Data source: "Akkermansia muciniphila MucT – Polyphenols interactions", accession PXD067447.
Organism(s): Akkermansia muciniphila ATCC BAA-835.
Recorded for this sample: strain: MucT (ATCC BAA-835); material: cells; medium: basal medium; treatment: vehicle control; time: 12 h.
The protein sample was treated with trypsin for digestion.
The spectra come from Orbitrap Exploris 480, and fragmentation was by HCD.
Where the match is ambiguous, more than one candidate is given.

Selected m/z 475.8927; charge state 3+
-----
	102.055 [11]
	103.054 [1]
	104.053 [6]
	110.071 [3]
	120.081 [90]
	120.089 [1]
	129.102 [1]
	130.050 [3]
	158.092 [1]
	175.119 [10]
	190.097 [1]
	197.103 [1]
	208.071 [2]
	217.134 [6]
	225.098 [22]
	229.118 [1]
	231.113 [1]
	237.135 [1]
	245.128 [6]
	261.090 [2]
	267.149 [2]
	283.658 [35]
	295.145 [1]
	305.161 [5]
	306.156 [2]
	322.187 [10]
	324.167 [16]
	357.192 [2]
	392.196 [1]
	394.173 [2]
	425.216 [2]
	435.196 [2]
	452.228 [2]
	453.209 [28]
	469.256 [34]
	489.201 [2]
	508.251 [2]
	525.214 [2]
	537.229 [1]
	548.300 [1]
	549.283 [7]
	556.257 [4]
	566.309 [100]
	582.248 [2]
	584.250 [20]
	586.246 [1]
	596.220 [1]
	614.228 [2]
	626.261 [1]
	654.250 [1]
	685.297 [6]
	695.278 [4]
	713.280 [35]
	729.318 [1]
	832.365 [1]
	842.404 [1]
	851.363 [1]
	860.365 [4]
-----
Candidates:
1. SHVEMEFPFFR (prob. 0.99)
Modified residues: none; Explained intensity: 86%; From protein: GTP cyclohydrolase FolE2 (folE2, B2ULP4); Location: 96-106; Observed mass: 1424.656 Da
Assigned peaks:
102.055 → imm. E
104.053 → imm. M
110.071 → imm. H
120.081 → imm. F
158.092 → y1-17
175.119 → y1
197.103 → a2
217.134 → internal-FP-28
225.098 → b2
229.118 → internal-VE
237.135 → internal-HV
245.128 → internal-FP
261.090 → internal-EM
267.149 → internal-FF-28
283.658 → y4^2
295.145 → internal-FF
305.161 → y2-17
306.156 → b3-18
322.187 → y2
324.167 → b3
357.192 → y5^2
392.196 → internal-FPF
425.216 → a4
435.196 → b4-18
452.228 → y3-17
453.209 → b4
469.256 → y3
489.201 → internal-VEME
548.300 → y4-18
549.283 → y4-17
556.257 → a5
566.309 → y4
584.250 → b5
695.278 → b6-18
832.365 → a7
860.365 → b7